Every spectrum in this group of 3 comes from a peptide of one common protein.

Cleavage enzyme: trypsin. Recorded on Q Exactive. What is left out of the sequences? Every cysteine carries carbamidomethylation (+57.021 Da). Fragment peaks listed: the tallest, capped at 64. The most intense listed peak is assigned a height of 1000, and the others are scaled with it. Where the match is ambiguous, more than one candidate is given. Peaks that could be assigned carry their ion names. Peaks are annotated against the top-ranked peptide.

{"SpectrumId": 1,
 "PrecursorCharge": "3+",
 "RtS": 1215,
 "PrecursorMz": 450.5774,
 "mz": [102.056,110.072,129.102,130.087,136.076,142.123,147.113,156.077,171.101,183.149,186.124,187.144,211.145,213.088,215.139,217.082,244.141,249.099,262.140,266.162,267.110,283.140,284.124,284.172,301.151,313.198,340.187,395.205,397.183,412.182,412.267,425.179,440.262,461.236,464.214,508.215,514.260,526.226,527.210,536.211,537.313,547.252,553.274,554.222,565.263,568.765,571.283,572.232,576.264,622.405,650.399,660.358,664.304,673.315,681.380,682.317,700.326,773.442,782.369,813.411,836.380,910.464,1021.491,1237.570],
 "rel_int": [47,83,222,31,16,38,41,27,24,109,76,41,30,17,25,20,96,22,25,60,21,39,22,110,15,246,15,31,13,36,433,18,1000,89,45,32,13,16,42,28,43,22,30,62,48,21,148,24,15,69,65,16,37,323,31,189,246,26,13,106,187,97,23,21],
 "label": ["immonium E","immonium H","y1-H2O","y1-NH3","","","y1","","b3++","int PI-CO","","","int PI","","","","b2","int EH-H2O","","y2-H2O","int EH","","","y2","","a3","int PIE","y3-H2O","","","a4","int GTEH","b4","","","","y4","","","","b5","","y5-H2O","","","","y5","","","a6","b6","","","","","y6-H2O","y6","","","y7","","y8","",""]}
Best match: RSPVPIEGTEHK (0.99)

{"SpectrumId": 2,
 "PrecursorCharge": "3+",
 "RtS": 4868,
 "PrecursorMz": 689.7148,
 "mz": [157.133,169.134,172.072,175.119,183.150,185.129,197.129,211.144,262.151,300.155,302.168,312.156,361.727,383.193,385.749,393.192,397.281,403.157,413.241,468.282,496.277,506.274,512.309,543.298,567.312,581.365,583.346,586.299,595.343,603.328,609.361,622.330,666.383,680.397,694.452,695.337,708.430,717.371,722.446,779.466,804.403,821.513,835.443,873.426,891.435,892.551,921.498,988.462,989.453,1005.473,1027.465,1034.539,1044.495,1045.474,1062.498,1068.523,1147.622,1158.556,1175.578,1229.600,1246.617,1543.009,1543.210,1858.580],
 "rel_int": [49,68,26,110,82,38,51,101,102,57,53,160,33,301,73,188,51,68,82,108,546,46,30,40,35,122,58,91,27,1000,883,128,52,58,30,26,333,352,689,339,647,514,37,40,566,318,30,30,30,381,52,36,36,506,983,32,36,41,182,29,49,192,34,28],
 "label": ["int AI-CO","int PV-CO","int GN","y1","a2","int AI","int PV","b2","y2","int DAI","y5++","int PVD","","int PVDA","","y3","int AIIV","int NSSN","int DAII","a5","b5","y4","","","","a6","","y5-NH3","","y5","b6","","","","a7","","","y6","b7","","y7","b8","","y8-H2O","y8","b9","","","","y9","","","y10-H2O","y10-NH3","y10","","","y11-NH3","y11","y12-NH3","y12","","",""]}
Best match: IPVDAIIVALGNSSNPLMSR (0.99)

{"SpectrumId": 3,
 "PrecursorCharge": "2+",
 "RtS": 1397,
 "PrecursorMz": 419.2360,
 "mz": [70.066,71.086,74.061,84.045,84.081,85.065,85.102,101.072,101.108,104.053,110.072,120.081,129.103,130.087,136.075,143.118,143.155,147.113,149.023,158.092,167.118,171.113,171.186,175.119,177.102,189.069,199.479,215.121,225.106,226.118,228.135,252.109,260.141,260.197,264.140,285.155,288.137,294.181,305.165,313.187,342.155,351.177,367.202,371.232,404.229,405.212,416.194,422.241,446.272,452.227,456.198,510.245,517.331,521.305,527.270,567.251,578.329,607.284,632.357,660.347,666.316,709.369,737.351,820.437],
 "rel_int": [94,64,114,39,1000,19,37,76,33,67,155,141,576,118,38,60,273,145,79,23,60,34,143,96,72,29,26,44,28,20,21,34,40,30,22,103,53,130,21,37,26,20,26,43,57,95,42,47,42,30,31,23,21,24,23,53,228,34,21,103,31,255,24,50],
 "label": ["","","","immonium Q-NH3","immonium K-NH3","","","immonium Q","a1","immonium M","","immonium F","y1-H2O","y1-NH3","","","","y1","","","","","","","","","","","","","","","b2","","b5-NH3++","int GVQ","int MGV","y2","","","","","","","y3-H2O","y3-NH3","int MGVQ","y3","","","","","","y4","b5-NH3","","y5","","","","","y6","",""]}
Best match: KMGVQFK (0.99)
Another precursor seems to contribute: GFHNVADKELK, charge 3, m/z 419.89; its peaks: 260.197 -> y2 | 342.155 -> b3 | 456.198 -> b4 | 517.331 -> y4 | 632.357 -> y5

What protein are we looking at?
NADPH-dependent glutamate synthase (sudA, A0A0B7GTF1, Treponema phagedenis).

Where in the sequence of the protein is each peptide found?
KMGVQFK (239-245), RSPVPIEGTEHK (409-420), IPVDAIIVALGNSSNPLMSR (421-440).

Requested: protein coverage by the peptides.
In residues: 39 of 500, or 8%.